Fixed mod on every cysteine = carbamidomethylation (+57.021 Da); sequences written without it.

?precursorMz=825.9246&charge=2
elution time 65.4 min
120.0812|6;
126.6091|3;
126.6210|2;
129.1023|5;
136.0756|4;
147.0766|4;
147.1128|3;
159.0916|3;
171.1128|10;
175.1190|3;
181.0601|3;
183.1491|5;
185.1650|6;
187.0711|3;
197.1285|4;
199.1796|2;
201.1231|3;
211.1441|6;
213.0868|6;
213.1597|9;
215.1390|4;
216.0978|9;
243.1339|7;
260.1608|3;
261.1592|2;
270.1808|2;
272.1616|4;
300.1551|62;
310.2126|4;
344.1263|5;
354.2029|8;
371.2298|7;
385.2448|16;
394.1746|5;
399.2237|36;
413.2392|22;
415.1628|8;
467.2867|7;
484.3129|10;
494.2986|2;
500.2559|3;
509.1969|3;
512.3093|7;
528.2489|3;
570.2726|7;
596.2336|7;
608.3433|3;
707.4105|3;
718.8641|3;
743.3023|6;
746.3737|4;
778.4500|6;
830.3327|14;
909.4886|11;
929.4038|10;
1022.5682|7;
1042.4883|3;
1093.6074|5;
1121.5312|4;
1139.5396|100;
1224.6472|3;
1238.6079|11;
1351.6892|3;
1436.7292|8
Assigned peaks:
- 1139.5396: y10
- 300.1551: b3
- 399.2237: int. GEIV
- 413.2392: b4
- 385.2448: a4
- 830.3327: y7
- 1238.6079: y11
- 171.1128: b2
- 929.4038: y8
- 484.3129: a5
- 213.1597: int. IV
- 512.3093: b5
- 596.2336: y5
- 243.1339: int. EI
- 570.2726: y10^2
- 120.0812: immonium F
- 211.1441: int. PI
- 743.3023: y6
- 185.1650: int. IV-CO
- 183.1491: int. PI-CO
- 394.1746: y3
- 129.1023: y1-H2O
- 215.1390: int. EI-CO
- 310.2126: int. IVP
- 1121.5312: y10-H2O
- 272.1616: a3
- 197.1285: int. VP
- 1042.4883: y9
- 147.1128: y1
- 187.0711: int. GE
- 509.1969: y4
- 1351.6892: y12
- 494.2986: b5-H2O
Sequence: IGEIVPIVSFSDCSK - 0.99
Calculated mass: 1649.8335 Da
Mass error: +0.7 ppm
Explained intensity: 74%
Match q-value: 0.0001
From protein: nucleoside diphosphate phosphatase (PSYICH_LOCUS5833, A0A9P0CRR2)
Position in protein: 339-353
Residues the ladder does not order: I1-G2, C13-S14
Likely co-fragmented peptide: SQPDMAIMAVNTFVK, 2+, precursor 826.41. Ions: b2 216.0978, y5 608.3433, y6 707.4105, y7 778.4500, y8 909.4886, y9 1022.5682, y10 1093.6074, y11 1224.6472, y13 1436.7292

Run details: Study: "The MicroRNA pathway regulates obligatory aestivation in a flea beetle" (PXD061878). The sample analysed here came from Psylliodes chrysocephalus. The study asks whether the microRNA pathway regulates obligatory summer dormancy (aestivation) in the cabbage stem flea beetle. Female adults fed dsRNA against Dicer-1 and Drosha, or control dsRNA against GFP, were sampled before aestivation (5 days) and during aestivation (15 days), with controls also at 30 days. Whole-body proteomes were compared by label-free quantification. Conditions of this sample: material: whole body, adult females (pool of 4). Digestion of the proteins employed trypsin. Data were collected with HCD fragmentation on Q Exactive.